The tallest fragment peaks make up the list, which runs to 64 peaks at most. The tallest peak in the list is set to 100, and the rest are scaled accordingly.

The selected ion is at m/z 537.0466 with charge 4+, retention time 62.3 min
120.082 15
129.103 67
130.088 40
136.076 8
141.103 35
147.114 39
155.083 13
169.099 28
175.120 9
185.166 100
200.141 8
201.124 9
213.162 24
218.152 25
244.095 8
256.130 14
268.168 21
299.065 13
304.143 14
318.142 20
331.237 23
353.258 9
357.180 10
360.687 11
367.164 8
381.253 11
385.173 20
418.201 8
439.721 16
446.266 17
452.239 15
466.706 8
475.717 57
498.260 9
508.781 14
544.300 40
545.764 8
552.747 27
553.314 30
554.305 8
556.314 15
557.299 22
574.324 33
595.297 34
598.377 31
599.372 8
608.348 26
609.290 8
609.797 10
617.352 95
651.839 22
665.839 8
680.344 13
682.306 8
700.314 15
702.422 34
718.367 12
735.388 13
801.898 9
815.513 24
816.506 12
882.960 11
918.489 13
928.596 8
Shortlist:
- VLPASELSDPGLLLKQDLAK and a calcium ion in place of two protons (+37.947 Da), position not fixed by the fragments | 90%
From protein: Protein SLX4IP (SLX4IP, Q5VYV7); Residues: 333-352; Species: Homo sapiens; Measured neutral mass: 2144.157 Da
Identified fragments: 185.166: a2; 129.103: y1-18; 130.088: y1-17; 147.114: y1; 702.422: y6; 574.324: y5; 598.377: y11^2+; 218.152: y2; 815.513: y7; 213.162: b2; 331.237: y3; 557.299: y5-17; 268.168: int(PGL); 385.173: int(PASE); 446.266: y4; 556.314: y5-18; 256.130: int(PAS); 918.489: y17^2+; 882.960: y16^2+; 381.253: b4; 357.180: int(QDL); 498.260: int(PASEL); 201.124: y2-17; 353.258: a4; 928.596: y8; 200.141: y2-18

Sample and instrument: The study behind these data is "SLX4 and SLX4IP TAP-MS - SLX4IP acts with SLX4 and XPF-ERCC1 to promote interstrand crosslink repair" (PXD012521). Organism(s): Homo sapiens. Experimental condition: strain: HEK293T; material: cells; genotype: stable expression of C-terminal SFB-tagged SLX4IP; treatment: untreated; extract: tandem affinity purification (streptavidin and S-protein beads). Proteolysis was carried out with trypsin. The measurements used Q Exactive as the mass spectrometer and HCD for fragmentation.